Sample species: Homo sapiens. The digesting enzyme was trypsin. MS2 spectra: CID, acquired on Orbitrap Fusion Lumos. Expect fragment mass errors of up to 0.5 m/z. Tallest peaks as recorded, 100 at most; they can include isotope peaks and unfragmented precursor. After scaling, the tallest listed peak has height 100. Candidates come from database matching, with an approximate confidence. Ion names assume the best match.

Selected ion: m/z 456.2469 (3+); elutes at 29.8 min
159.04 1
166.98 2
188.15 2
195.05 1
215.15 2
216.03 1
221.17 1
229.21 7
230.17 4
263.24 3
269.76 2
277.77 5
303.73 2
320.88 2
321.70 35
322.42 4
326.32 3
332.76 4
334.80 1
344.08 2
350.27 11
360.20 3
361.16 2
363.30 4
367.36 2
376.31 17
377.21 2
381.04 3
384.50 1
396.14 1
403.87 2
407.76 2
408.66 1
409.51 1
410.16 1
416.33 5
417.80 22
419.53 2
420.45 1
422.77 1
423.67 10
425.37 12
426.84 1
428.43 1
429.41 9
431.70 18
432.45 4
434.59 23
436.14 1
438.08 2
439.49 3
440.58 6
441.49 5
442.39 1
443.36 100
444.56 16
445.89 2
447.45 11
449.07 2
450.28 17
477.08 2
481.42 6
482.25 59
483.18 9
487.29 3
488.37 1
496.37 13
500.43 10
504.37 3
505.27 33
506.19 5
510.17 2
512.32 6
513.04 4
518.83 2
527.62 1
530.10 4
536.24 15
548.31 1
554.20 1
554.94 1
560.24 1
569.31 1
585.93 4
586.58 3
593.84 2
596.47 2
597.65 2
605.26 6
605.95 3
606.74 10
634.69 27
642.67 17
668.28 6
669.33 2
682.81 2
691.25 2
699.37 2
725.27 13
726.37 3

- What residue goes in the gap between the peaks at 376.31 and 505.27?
  The gap is 128.96, which matches glutamate (E), residue mass 129.04.

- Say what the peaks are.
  {"376.31": "y1", "505.27": "y2", "321.70": "y3^2", "350.27": "y4^2", "443.36": "y5^2", "367.36": "b1", "482.25": "b2", "668.28": "b3", "725.27": "b4", "363.30": "b4^2", "431.70": "b5^2", "496.37": "b6^2", "450.28": "prec-H2O^3", "377.21": "y1 M+1", "483.18": "b2 M+1", "506.19": "y2 M+1", "669.33": "b3 M+1", "726.37": "b4 M+1"}

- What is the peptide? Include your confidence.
  [+229.1629]-HDWGHEK[+229.1629] (prob. 99%)